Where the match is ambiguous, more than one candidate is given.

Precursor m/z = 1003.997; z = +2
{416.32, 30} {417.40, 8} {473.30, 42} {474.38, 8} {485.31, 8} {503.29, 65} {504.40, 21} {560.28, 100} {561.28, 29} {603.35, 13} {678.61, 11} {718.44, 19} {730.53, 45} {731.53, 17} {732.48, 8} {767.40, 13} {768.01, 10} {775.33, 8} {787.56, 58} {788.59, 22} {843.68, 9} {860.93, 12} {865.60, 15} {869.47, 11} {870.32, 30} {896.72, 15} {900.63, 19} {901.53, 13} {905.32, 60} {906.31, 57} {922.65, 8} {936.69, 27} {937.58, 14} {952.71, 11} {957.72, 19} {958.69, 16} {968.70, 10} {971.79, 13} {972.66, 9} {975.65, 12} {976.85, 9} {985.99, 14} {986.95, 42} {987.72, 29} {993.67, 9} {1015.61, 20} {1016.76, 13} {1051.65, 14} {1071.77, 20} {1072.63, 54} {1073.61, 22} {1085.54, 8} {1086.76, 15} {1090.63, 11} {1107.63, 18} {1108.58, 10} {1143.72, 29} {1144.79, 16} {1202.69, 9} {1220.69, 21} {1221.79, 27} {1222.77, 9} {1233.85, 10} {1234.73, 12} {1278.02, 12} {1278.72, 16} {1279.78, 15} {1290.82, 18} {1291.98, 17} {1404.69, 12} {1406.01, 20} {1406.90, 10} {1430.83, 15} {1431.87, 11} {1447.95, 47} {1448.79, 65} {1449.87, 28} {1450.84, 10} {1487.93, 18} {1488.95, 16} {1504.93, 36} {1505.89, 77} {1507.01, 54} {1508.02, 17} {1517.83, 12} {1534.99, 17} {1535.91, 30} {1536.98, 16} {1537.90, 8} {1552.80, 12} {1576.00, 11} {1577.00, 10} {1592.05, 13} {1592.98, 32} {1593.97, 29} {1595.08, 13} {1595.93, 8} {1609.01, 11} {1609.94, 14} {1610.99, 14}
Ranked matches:
- VVAEGFDFANGINISPD(+57.02)GK (60%)
- VVAEGFD(+57.02)FANGINISPDGK (10%)
- none of these (30%)
Same sequence; the site is what is uncertain.
Observed mass: 2005.979 Da
Ion assignments (top candidate):
473.30: y4
560.28: y5
787.56: y7
900.63: y8
957.72: y9
1071.77: y10
1404.69: y13
1609.01: y15
905.32: y17^2
603.35: b6
718.44: b7
865.60: b8
936.69: b9
1107.63: b11
1220.69: b12
1447.95: b14
1534.99: b15
1090.63: b11-17
1202.69: b12-18
1430.83: b14-17
1517.83: b15-17
474.38: y4 isotope
561.28: y5 isotope
788.59: y7 isotope
901.53: y8 isotope
937.58: b9 isotope
1108.58: b11 isotope
1431.87: b14-17 isotope

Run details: Sample species: Homo sapiens. Sample conditions: material: carotid atherosclerotic plaque tissue; clinical group: carotid atherosclerosis; method: SDS-PAGE in-gel tryptic digest, label-free LC-MS/MS; fraction: gel band 1. Digest: trypsin. Ions fragmented via CID. Low-resolution MS/MS; allow 0.5 m/z on fragment masses.